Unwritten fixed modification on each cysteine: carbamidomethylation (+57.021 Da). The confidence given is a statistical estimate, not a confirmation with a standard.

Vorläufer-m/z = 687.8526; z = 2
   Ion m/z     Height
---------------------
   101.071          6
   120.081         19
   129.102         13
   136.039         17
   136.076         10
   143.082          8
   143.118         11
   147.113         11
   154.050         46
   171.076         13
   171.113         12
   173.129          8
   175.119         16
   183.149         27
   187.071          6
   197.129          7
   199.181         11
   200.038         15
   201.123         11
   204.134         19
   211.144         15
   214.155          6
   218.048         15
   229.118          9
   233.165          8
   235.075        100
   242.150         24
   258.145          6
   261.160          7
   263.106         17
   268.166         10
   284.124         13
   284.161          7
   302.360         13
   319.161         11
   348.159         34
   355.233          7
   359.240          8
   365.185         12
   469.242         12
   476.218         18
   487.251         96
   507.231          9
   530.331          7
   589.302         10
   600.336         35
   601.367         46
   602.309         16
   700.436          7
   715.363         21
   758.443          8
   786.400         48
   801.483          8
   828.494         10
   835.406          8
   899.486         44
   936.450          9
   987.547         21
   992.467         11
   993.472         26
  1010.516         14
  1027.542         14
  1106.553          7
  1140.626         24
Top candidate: SM[+15.9949]LQLADLPADGK
Estimated confidence: 0.99
PTMs: oxidation on M2
Calculated mass: 1373.6861 Da
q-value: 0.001
Neutral mass: 1373.691 Da
Fragment ions: immonium Q = 101.07, y1-H2O+ = 129.10, y1+ = 147.11, b2-CH4SO+ = 171.08, internal-LP-CO = 183.15, internal-AD = 187.07, internal-DL-CO = 201.12, y2+ = 204.13, internal-LP = 211.14, internal-LQ-CO = 214.16, internal-DL = 229.12, b2+ = 235.08, internal-LQ = 242.15, internal-PAD = 284.12, b3-CH4SO+ = 284.16, y3+ = 319.16, b3+ = 348.16, internal-LQL = 355.23, y5-H2O+ = 469.24, b4+ = 476.22, y5+ = 487.25, b5+ = 589.30, y6+ = 600.34, y7+ = 715.36, y8+ = 786.40, y9+ = 899.49, y10-NH3+ = 1010.52, y10+ = 1027.54, y11+ = 1140.63

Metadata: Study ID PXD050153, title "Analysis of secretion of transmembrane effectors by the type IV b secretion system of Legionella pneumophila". Sample origin: Legionella pneumophila. Protein digestion was performed with trypsin. MS2 spectra: HCD, acquired on Q Exactive.